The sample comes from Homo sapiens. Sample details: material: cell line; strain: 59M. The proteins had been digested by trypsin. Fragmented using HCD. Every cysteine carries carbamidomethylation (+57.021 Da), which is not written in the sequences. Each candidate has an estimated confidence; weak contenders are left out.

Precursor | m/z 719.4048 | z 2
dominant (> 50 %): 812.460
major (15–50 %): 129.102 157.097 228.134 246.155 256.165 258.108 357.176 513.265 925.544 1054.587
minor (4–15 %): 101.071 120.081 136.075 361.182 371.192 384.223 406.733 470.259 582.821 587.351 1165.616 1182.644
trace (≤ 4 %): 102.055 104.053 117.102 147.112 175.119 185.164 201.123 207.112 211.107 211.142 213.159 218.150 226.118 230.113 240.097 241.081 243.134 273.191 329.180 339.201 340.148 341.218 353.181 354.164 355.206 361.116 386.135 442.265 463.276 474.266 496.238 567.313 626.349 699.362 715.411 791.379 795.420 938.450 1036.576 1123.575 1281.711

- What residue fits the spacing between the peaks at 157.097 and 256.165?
  The residue matching the gap of 99.068 is valine (V), residue mass 99.068.

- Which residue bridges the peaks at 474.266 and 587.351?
  Here the gap is 113.085, a match for leucine or isoleucine (L/I) with its residue mass of 113.084.

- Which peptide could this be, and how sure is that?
  1) [Carbamyl]-IVQELPQLLDAR, 99%

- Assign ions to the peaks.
  y7 812.460, int VQE 357.176, b1 157.097, y8 925.544, y9 1054.587, b4 513.265, int QE 258.108, int VQ 228.134, y2 246.155, a1 129.102, b2 256.165, y10 1182.644, b3 384.223, y3 361.182, int VQEL 470.259, y10-H2O++ 582.821, int QEL 371.192, y7++ 406.733, imm(Q) 101.071, y10-NH3 1165.616, y5 587.351, y11 1281.711, y4 474.266, y1 175.119, int PQ 226.118, y6 715.411, int LPQ 339.201, int QE-CO 230.113, b4-NH3 496.238, imm(E) 102.055, int PQLLD 567.313, int LP 211.142, int QE-H2O 240.097, int QEL-H2O 353.181, y8++ 463.276, y9-H2O 1036.576, b5 626.349, int EL 243.134

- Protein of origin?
  Neutral cholesterol ester hydrolase 1 (NCEH1, Q6PIU2), residues 312 to 323.